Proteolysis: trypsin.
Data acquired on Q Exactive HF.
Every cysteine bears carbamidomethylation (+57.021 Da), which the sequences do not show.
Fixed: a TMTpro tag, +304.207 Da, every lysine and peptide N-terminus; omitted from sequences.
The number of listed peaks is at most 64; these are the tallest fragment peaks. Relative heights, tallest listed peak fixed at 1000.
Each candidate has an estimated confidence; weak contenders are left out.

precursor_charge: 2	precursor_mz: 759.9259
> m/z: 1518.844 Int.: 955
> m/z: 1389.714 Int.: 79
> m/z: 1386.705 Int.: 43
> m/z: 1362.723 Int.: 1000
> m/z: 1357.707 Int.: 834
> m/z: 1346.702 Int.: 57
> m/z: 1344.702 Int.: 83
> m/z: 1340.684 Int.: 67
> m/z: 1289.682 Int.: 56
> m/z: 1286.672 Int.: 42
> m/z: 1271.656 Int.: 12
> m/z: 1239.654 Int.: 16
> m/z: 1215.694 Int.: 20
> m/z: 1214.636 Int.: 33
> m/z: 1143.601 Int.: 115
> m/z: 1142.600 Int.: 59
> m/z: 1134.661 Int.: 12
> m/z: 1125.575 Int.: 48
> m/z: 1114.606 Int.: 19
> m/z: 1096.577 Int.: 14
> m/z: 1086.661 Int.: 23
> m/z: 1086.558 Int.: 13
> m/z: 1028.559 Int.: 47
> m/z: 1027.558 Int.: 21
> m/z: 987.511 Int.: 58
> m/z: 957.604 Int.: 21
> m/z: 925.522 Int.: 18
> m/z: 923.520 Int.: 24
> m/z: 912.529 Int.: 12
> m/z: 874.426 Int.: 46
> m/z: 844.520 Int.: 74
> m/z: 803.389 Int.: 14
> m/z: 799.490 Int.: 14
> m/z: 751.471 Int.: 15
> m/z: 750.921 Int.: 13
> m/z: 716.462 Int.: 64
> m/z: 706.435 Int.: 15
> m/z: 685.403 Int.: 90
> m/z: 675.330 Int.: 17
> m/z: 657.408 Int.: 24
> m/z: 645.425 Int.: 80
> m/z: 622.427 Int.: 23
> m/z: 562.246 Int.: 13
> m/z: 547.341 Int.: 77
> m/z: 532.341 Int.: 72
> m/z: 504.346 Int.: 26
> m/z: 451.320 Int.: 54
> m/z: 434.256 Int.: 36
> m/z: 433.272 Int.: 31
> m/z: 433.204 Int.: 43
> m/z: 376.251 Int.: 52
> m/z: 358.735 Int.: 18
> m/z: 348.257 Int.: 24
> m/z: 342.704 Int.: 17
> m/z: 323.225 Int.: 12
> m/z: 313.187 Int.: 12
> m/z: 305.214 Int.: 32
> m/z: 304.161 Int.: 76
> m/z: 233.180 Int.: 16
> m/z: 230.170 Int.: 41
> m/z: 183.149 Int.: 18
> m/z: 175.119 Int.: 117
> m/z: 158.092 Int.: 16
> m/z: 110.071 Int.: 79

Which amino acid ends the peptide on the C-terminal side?
R, arginine.

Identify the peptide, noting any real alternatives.
1. AGVLAQLEEER (confidence 99%)

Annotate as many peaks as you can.
y1-NH3	158.092
y1	175.119
y2	304.161
whole tag	305.214
int(LAQ)	313.187
a1	348.257
b1	376.251
y3	433.204
b2	433.272
a3	504.346
b3	532.341
y4	562.246
b4	645.425
y5	675.330
b5	716.462
precursor-H2O++	750.921
y6	803.389
b6	844.520
y7	874.426
b7	957.604
y8	987.511
y10	1143.601
b9	1215.694
precursor	1518.844

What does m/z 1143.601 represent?
What appears at m/z 1143.601 is y10, namely the last 10 residues (GVLAQLEEER), charge 1+.

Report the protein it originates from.
Myosin heavy chain 14 (Myh14, A0A8I6A9A3), residues 834 to 844.